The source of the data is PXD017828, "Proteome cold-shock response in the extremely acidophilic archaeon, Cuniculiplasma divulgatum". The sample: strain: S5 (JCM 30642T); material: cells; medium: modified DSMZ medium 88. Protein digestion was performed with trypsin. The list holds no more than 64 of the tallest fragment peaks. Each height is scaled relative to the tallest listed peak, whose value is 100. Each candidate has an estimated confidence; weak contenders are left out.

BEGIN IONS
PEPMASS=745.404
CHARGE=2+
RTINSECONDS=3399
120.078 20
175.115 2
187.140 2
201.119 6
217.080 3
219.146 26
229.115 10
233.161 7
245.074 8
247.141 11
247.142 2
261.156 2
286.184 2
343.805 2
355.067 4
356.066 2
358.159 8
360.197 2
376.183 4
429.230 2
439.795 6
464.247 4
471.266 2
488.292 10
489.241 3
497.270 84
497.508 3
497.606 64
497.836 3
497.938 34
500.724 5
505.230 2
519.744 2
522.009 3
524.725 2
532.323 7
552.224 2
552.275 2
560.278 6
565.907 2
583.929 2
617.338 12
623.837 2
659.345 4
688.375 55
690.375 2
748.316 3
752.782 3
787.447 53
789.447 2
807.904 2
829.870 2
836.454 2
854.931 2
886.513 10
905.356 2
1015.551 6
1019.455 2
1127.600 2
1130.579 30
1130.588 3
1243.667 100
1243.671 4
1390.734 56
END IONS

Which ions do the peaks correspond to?
488.292  y4
617.338  y5 +E
688.375  y6 +A
787.447  y7 +V
886.513  y8 +V
1015.551  y9 +E
1130.579  y10 +D
1243.667  y11 +L
1390.734  y12 +F
247.142  b2 +VF
286.184  y2-NH3
471.266  y4-NH3
219.146  a2
358.159  internal-LDE
505.230  internal-FLDE

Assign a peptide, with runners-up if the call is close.
  VFLDEVVAEANRK (high)

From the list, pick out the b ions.
b2.